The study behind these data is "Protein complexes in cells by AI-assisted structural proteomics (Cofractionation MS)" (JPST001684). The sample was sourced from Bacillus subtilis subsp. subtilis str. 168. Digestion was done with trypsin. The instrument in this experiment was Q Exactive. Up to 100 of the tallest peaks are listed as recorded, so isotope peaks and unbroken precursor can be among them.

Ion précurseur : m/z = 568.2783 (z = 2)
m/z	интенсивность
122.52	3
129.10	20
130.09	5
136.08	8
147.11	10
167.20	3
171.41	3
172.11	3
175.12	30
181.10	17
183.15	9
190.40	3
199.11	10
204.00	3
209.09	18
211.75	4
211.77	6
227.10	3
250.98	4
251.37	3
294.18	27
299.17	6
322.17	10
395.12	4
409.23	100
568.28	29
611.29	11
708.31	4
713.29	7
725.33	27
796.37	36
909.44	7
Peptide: EPIANSDPHR
Conf.: 0.99
Mods: none; Elemental formula: C47H74N16O17; Theoretical neutral mass: 1134.5418 Da; Precursor mass error: +0.2 ppm; Cleavages seen: 6 of 9; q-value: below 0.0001; Species: Bacillus subtilis
Ion assignments: 175.12 (y1) | 199.11 (a2) | 209.09 (b2-H2O) | 227.10 (b2) | 299.17 (internal-IAN) | 322.17 (b3-H2O) | 409.23 (y3) | 568.28 (precursor²⁺) | 611.29 (y5) | 708.31 (y6-NH3) | 725.33 (y6) | 796.37 (y7)